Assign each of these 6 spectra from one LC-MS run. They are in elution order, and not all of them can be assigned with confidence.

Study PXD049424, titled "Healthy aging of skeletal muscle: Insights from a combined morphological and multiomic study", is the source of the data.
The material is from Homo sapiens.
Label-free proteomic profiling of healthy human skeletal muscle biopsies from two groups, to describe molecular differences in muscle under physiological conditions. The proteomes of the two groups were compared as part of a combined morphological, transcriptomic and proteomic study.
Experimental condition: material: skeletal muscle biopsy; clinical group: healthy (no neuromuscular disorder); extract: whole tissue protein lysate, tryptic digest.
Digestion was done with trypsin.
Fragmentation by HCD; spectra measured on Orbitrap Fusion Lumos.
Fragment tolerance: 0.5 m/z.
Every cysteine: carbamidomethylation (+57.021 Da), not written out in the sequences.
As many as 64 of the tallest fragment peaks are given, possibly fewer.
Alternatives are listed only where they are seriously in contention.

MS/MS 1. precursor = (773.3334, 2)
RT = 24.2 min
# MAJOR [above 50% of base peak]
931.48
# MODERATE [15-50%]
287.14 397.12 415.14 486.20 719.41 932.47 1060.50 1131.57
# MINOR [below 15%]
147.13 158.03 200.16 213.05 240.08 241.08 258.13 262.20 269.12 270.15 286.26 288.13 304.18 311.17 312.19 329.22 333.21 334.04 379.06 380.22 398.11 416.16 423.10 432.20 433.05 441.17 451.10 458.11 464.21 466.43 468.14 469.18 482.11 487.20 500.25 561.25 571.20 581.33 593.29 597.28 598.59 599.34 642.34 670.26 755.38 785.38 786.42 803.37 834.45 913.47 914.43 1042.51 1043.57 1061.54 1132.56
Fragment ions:
ion	m/z
y1+	147.13
b1+	158.03
y2+	262.20
b2-H2O+	269.12
b2+	287.14
y3+	333.21
b3-H2O+	397.12
b3+	415.14
b3+ isotope	416.16
y4+	432.20
y4+ isotope	433.05
b4-H2O+	468.14
b4+	486.20
b4+ isotope	487.20
y5+	561.25
b5-H2O+	597.28
y7+	719.41
y8+	834.45
y9-H2O+	913.47
y9+	931.48
y9+ isotope	932.47
y10-H2O+	1042.51
y10+	1060.50
y10+ isotope	1061.54
y11+	1131.57
y11+ isotope	1132.56
Leading candidate: [Formyl]-EEQAEPDGTEVADK
Certainty: 75%
Also possible: -
Observed mass: 1544.652 Da

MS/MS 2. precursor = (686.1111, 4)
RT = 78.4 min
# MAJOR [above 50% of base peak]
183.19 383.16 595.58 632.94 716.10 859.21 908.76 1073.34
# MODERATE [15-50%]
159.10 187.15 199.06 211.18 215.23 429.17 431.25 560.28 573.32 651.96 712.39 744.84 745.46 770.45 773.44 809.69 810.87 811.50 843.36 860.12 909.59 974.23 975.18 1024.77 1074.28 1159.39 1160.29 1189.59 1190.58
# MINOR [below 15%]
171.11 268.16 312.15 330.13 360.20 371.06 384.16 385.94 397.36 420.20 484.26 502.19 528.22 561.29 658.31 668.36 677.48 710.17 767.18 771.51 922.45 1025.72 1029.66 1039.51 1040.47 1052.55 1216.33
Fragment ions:
ion	m/z
imm. W	159.10
a2+	187.15
b2+	215.23
b3+	312.15
y3+	360.20
y7++	385.94
y4+	431.25
y5+	560.28
y15+++	573.32
y11++	595.58
y12++	651.96
b18+++	658.31
y19+++	716.10
y13++	744.84
y7+	770.45
y7+ isotope	771.51
y14++	809.69
y23+++	843.36
y15++	859.21
y16++	908.76
b17++	922.45
y17++	974.23
y18++	1024.77
y10+	1052.55
y19++	1073.34
y21++	1159.39
y11+	1189.59
y11+ isotope	1190.58
Leading candidate: LTPIGDPTMVVEWLHD[Dehydrated]GKPLEAANR
Certainty: 85%
Also possible: -
Intensity explained: 56%
Observed mass: 2740.415 Da

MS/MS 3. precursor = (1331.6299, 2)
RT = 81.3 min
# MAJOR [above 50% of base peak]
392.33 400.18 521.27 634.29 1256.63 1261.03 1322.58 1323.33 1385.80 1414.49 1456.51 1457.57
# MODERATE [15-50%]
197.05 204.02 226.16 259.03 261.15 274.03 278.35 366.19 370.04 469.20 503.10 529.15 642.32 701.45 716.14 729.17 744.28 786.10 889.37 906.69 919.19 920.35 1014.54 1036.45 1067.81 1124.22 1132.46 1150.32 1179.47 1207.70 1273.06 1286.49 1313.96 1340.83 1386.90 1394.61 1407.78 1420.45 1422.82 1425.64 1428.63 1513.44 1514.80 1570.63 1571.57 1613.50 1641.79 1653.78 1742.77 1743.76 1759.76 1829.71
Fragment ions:
ion	m/z
y2+	261.15
y3+	392.33
b3+	400.18
y4-H2O+	503.10
y4+	521.27
b4+	529.15
y5+	634.29
b5+	642.32
a6+	701.45
b6+	729.17
b14++	786.10
y8+	920.35
b8+	1014.54
y20++	1067.81
y21++ or y11-NH3+	1132.46
b10+	1256.63
precursor-H2O++	1322.58
b11+	1385.80
b11+ isotope	1386.90
a12+	1428.63
b12+	1456.51
b12+ isotope	1457.57
b14+	1570.63
b14+ isotope	1571.57
b15+	1641.79
b16+	1742.77
b16+ isotope	1743.76
b17+	1829.71
Leading candidate: [Formyl]-ELEEISERLEEAGGATSAQIEMNK
Certainty: 80%
Also possible: -
Observed mass: 2661.245 Da

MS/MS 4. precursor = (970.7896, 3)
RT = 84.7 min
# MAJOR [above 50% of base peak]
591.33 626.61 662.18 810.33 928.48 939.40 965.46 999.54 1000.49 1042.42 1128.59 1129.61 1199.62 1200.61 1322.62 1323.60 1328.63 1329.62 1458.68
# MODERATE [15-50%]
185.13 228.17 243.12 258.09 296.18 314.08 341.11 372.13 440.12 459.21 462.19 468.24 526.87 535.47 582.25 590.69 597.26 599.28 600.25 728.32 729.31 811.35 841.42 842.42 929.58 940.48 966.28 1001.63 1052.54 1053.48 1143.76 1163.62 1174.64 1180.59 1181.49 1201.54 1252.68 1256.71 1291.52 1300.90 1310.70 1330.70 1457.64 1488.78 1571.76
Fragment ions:
ion	m/z
y4+	462.19
y5-NH3+	582.25
y5+	599.28
y6+	728.32
y7+	841.42
y8+	928.48
y8+ isotope	929.58
y9+	999.54
y9+ isotope	1000.49
y10+	1128.59
y10+ isotope	1129.61
y11+	1199.62
y12-H2O+	1310.70
y12+	1328.63
y13+	1457.64
Leading candidate: QLEAEKMELQS[Dehydrated]ALEEAEASLEHEEGK
Certainty: 10%
Also possible: QLE[Dehydrated]AEKMELQSALEEAEASLEHEEGK, 10%; QLEAE[Dehydrated]KMELQSALEEAEASLEHEEGK, 10%; QLEAEKME[Dehydrated]LQSALEEAEASLEHEEGK, 5%
These differ only in where the modification sits.
Observed mass: 2909.347 Da

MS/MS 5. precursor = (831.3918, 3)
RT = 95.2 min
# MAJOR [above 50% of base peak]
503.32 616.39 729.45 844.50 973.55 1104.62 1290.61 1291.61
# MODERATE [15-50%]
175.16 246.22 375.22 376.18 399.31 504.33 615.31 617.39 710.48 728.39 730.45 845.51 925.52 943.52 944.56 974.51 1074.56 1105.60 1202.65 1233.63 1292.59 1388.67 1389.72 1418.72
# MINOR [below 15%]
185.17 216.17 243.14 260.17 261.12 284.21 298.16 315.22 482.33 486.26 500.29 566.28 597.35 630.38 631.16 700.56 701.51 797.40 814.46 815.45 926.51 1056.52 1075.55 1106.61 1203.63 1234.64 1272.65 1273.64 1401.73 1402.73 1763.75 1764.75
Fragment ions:
ion	m/z
y1+	175.16
y2+	246.22
y3+	375.22
b3+	399.31
b4-H2O+	482.33
y4-NH3+	486.26
b4+	500.29
y4+	503.32
y4+ isotope	504.33
b5-H2O+	597.35
b5+	615.31
y5+	616.39
b11++	630.38
b6+	728.39
y6+	729.45
y6+ isotope	730.45
b7-H2O+	797.40
b7+	815.45
y7+	844.50
y7+ isotope	845.51
b8-H2O+	925.52
b8+	943.52
b8+ isotope	944.56
y8+	973.55
y8+ isotope	974.51
b9-H2O+	1056.52
b9+	1074.56
b9+ isotope	1075.55
y9+	1104.62
y9+ isotope	1105.60
b10+	1202.65
b10+ isotope	1203.63
y10+	1233.63
y10+ isotope	1234.64
y11-H2O+	1272.65
y11-H2O+ isotope	1273.64
y11+	1290.61
y11+ isotope	1291.61
b12+	1388.67
b12+ isotope	1389.72
y12+	1418.72
b15+	1763.75
y15+	1764.75
Leading candidate: [Formyl]-KLETDISQMQGEMEDILQEAR
Certainty: 90%
Also possible: -
Intensity explained: 82%
Observed mass: 2491.154 Da

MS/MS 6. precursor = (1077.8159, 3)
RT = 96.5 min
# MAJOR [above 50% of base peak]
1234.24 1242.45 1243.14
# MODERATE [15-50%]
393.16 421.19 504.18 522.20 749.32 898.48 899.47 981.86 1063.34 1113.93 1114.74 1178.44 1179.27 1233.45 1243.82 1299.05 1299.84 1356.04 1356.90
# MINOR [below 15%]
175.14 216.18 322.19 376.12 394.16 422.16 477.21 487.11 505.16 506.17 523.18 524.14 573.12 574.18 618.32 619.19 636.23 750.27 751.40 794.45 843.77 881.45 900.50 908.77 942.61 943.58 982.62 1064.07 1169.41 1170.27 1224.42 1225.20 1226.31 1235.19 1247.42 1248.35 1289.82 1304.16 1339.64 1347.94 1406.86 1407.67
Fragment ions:
ion	m/z
y1+	175.14
y2+	322.19
a3+	393.16
b3+	421.19
b3+ isotope	422.16
b4-H2O+	504.18
b4+	522.20
b4+ isotope	523.18
b5-H2O+	618.32
b5-NH3+	619.19
b5+	636.23
b6+	749.32
b6+ isotope	750.27
y13++	843.77
y6-NH3+	881.45
y6+	898.48
y15++	981.86
y16++	1063.34
y17++	1113.93
y18++	1178.44
y19++	1242.45
y20-H2O++	1289.82
y20++	1299.05
y10-NH3+	1339.64
y21++	1356.04
Leading candidate: CN[Ammonia-loss]YTNIQETYFEVTELTEDQRYEFR
Certainty: 70%
Also possible: -
Observed mass: 3230.426 Da